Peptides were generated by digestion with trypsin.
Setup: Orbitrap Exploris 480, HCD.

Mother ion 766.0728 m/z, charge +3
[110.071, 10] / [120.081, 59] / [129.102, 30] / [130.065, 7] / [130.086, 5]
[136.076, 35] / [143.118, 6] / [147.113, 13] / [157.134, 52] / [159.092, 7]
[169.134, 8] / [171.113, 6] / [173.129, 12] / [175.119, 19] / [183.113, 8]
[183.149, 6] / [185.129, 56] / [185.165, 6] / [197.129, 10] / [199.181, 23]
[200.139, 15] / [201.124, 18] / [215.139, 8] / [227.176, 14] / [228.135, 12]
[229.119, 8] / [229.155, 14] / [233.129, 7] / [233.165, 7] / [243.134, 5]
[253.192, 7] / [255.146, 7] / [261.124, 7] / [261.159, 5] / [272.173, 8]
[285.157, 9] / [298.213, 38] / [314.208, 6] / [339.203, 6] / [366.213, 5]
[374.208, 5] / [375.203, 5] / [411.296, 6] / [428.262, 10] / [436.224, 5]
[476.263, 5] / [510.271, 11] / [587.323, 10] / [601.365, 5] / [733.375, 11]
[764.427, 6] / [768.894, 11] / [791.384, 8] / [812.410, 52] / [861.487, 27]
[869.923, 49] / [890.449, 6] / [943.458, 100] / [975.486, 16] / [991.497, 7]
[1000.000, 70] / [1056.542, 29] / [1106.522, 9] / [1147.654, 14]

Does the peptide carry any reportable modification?
The answer is no.

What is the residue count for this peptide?
A total of 20 residues.

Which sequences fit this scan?
- AIILFDSAYEAFIREEGVPR: almost certain

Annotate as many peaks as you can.
y1 175.119, y2 272.173, y4 428.262, y10²⁺ 587.323, y12²⁺ 733.375, y13²⁺ 768.894, y14²⁺ 812.410, y15²⁺ 869.923, y16²⁺ 943.458, y17²⁺ 1000.000, y18²⁺ 1056.542, b2 185.129, b3 298.213, b4 411.296, y2-NH3 255.146, a2 157.134, internal VP-CO 169.134, internal VP 197.129, internal II-CO 199.181, internal II 227.176, internal LF-CO 233.165, internal LF 261.159, Imm-F 120.081, Imm-Y 136.076

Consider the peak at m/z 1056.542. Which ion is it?
m/z 1056.542 is due to y18²⁺, that is, the last 18 residues (ILFDSAYEAFIREEGVPR), charge 2+.